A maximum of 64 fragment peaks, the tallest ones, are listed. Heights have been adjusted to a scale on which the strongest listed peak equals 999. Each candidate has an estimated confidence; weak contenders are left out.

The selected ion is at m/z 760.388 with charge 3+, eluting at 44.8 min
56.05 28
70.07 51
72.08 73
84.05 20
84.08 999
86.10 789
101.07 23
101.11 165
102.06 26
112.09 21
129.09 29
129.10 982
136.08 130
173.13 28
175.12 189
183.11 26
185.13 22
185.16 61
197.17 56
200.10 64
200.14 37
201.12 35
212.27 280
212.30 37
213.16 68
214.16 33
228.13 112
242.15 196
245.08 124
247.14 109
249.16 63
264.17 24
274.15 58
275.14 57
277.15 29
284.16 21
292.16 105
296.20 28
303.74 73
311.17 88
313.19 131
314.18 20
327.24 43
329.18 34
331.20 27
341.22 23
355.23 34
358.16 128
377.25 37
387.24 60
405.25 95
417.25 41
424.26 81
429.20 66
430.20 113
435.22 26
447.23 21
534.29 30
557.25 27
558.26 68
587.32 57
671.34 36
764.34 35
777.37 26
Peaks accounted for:
y1 +R	175.12
y3 +IE	417.25
y10^2+	587.32
b2 +KY	292.16
b3 +I	405.25
b4 +E	534.29
b6 +EN	777.37
b2-H2O	274.15
b2-NH3	275.14
b3-H2O	387.24
a1	101.11
a2	264.17
a3	377.25
NLT-H2O internal	311.17
NLT internal	329.18
immonium V	72.08
immonium E-H2O	84.05
immonium K-NH3	84.08
immonium L/I	86.10
immonium E	102.06
immonium R-NH3	112.09
immonium Y	136.08
Proposed sequence: KYIEENLTDASVDRVEIER 90%
Modified residues: none | Elemental formula: C97H159N27O36 | Share of listed intensity explained: 47% | Bonds covered: 7 of 18 | Source protein: Small ribosomal subunit protein uS3 (rpsC, A0A3F3H220) | Position in protein: 41-59 | Measured neutral mass: 2278.142 Da | Order not fixed by the main ion series: K1-Y2, E5-N6, L7-D9, A10-E16, I17-E18

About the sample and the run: The sample is from Fructobacillus tropaeoli. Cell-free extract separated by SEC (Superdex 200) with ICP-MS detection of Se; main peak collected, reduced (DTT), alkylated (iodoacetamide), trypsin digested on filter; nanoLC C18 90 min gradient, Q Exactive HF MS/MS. The sample: strain: CRL 2034; material: cell-free extract; medium: MRSf; time: 24 h growth; extract: size-exclusion chromatography selenium peak fraction, trypsin digest. The proteins had been digested by trypsin. For these measurements the instrument was Q Exactive HF and fragmentation was done by HCD.